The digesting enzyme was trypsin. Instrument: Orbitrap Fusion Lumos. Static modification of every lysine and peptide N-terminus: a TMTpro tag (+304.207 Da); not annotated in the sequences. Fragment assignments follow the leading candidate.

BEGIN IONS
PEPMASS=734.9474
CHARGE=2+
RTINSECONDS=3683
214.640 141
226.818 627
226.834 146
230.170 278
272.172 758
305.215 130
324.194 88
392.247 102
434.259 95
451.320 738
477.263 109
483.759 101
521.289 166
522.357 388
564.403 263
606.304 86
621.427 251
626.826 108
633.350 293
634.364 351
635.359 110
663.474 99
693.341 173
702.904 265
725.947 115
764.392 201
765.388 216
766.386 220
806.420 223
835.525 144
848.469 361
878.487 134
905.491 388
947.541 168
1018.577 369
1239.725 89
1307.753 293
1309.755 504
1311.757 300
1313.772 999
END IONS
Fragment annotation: 451.320 (y1+ +K), 564.403 (y2+ +I), 663.474 (y3+ +V), 477.263 (b2+ +GD), 606.304 (b3+ +E), 693.341 (b4+ +S), 806.420 (b5+ +L), 905.491 (b6+ +V), 1018.577 (b7+ +I), 725.947 (precursor-H2O++), 305.215 (tag ion)
Candidates, best first: {"GDESLVIK": 0.99}
Calculated mass: 1467.8794 Da
Precursor mass error: +0.6 ppm
Matched intensity: 25%
Residues whose order the peaks leave open: G1-D2